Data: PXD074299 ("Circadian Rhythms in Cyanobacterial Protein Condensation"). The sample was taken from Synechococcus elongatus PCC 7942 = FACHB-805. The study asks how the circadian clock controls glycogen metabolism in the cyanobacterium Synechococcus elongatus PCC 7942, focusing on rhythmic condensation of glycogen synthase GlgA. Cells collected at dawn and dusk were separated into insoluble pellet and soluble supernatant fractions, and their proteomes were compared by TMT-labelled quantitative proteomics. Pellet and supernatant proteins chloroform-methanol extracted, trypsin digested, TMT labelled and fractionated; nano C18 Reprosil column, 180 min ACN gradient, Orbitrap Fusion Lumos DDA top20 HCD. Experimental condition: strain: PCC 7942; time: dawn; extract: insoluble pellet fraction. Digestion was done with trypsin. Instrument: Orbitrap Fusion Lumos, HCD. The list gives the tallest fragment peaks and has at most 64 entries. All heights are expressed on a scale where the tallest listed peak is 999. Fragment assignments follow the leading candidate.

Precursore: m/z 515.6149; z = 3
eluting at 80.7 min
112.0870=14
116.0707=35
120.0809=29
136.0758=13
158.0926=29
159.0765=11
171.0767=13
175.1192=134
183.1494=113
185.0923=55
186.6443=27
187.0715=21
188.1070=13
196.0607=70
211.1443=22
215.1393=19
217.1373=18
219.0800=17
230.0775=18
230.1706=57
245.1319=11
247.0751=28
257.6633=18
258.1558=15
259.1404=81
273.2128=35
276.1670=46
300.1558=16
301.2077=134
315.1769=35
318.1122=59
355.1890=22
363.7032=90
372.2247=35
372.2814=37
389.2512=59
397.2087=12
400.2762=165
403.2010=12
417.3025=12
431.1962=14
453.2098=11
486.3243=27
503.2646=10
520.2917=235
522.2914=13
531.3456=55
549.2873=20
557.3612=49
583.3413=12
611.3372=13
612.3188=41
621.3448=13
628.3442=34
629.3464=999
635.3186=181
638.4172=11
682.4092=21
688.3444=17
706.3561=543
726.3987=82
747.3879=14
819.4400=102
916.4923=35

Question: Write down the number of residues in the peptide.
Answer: The peptide has 12 residues.

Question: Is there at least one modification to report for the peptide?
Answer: Yes: a TMT 6/10/11-plex tag on the N-terminus.

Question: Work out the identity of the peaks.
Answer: y1 = 175.1192, y2 = 276.1670, y3 = 389.2512, y4 = 520.2917, y5 = 635.3186, y6 = 706.3561, y7 = 819.4400, y8 = 916.4923, b1 = 301.2077, b2 = 400.2762, b4 = 629.3464, b5 = 726.3987, y1-NH3 = 158.0926, y2-H2O = 258.1558, y2-NH3 = 259.1404, y3-NH3 = 372.2247, y4-NH3 = 503.2646, y6-H2O = 688.3444, b4-H2O = 611.3372, b4-NH3 = 612.3188, a1 = 273.2128, a2 = 372.2814, a3 = 486.3243, int(AD-CO) = 159.0765, int(PI-CO) = 183.1494, int(AD) = 187.0715, int(PI) = 211.1443, int(LT) = 215.1393, int(ML-CO) = 217.1373, int(DM-CO) = 219.0800, int(ND) = 230.0775, int(ML) = 245.1319, int(DM) = 247.0751, int(IAD) = 300.1558, int(ADM) = 318.1122, int(DPIA) = 397.2087, int(IADM) = 431.1962, imm R-NH3 = 112.0870, intact tag = 230.1706

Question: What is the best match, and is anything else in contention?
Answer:
1. (tmt)-AVNDPIADMLTR, probability 0.99

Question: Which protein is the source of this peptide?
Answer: Small ribosomal subunit protein uS8 (rpsH, Q31L20), residues 2 to 13.

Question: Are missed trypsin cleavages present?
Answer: Missed sites: 0.

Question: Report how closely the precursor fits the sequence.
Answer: Taking 515.6150 as the calculated m/z, the error equals -0.2 ppm.

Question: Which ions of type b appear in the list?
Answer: b1, b2, b4 and b5.